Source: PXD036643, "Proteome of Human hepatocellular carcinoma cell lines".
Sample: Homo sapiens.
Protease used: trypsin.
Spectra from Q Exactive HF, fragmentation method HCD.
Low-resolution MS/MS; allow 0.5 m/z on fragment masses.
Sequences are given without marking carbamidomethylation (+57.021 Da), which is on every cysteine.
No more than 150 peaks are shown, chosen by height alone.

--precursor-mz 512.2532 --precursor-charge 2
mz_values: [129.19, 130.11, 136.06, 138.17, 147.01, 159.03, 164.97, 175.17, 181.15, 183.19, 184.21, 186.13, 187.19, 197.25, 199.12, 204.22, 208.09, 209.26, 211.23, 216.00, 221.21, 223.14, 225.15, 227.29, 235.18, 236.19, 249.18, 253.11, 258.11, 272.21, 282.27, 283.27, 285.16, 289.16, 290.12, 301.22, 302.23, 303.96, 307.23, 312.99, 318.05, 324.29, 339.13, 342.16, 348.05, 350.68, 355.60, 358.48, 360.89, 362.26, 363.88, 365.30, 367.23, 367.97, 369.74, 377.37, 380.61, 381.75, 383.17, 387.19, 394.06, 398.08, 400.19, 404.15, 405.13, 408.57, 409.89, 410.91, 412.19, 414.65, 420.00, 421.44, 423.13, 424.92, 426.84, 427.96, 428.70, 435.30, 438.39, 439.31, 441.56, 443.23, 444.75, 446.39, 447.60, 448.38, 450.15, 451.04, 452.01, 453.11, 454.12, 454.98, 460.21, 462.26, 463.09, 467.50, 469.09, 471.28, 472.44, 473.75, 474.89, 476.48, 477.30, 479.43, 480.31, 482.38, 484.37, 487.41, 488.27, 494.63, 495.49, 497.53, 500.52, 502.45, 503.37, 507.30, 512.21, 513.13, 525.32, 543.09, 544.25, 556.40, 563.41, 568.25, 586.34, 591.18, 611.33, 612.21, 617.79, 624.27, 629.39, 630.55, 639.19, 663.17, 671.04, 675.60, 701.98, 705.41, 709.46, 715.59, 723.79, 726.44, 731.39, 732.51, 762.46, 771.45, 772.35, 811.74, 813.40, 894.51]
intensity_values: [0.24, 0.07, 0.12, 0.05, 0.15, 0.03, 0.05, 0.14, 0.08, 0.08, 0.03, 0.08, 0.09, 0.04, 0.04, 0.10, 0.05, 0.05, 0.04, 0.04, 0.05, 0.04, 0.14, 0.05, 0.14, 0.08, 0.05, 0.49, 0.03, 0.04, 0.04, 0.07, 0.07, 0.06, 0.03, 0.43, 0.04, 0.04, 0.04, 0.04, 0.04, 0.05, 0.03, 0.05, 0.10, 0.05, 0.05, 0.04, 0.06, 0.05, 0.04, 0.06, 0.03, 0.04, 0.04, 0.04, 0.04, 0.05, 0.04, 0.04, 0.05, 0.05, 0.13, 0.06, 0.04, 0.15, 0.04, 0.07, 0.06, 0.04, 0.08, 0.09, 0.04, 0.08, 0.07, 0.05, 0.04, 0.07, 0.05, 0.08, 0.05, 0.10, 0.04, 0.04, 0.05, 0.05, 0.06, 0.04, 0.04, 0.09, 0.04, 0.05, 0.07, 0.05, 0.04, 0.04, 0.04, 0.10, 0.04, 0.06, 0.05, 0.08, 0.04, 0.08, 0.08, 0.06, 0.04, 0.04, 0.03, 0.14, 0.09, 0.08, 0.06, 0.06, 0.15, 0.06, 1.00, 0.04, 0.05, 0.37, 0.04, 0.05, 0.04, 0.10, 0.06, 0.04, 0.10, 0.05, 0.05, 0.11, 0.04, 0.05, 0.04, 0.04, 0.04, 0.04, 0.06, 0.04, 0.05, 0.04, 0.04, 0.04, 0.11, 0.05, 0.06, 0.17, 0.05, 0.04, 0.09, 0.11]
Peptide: DHFVSHPGK (high, 99%)
Mods: none
Molecular formula: C46H66N14O13
Intensity explained: 20%
Cleavages seen: 6 of 8
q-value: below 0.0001
From protein: Protein mono-ADP-ribosyltransferase PARP3 (PARP3, Q9Y6F1)
Order taken from the database: D1-H2, G8-K9
Identified fragments: 129.19 -> y1-H2O | 186.13 -> y2-H2O | 204.22 -> y2 | 225.15 -> a2 | 253.11 -> b2 | 301.22 -> y3 | 400.19 -> b3 | 503.37 -> precursor-H2O 2+ | 525.32 -> y5 | 568.25 -> b5-H2O | 586.34 -> b5 | 705.41 -> b6-H2O | 771.45 -> y7 | 772.35 -> y7 iso1